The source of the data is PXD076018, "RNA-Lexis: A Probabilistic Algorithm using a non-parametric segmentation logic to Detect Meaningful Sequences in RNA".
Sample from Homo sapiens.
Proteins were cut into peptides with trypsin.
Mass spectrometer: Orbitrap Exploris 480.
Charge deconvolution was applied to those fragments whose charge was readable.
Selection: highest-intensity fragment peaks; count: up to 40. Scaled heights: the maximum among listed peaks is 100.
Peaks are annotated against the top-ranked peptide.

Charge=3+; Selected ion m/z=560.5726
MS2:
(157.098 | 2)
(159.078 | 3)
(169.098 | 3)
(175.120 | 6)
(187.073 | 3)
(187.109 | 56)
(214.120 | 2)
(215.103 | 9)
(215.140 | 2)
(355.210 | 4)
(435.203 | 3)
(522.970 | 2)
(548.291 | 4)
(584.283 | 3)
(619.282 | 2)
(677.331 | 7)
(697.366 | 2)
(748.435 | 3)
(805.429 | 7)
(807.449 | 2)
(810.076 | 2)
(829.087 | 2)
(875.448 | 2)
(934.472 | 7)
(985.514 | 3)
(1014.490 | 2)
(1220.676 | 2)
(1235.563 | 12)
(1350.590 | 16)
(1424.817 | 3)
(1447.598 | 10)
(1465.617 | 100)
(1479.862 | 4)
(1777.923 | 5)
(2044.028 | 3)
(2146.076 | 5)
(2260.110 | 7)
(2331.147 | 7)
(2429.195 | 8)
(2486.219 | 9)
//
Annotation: y1 175.120; y3 435.203; y4 548.291; y5 677.331; y6 805.429; y7 934.472; y10 1235.563; y11 1350.590; y12 1465.617; b2 215.103; y12-H2O 1447.598; a2 187.109; int(GE-CO) 159.078; int(GE) 187.073
Peptide: DVDDDGEEKELMER
Assignment confidence: 99%
PTMs: none
Elemental formula: C66H106N18O31S
Calculated monoisotopic mass: 1678.6992 Da
Error: -1.9 ppm
Explained intensity: 73%
Source protein: ATP-binding cassette sub-family F member 1 (ABCF1, Q8NE71)
Protein's organism: Homo sapiens
Observed mass: 1678.696 Da
Order not shown by the fragments: D1-V2, D5-E7, M12-E13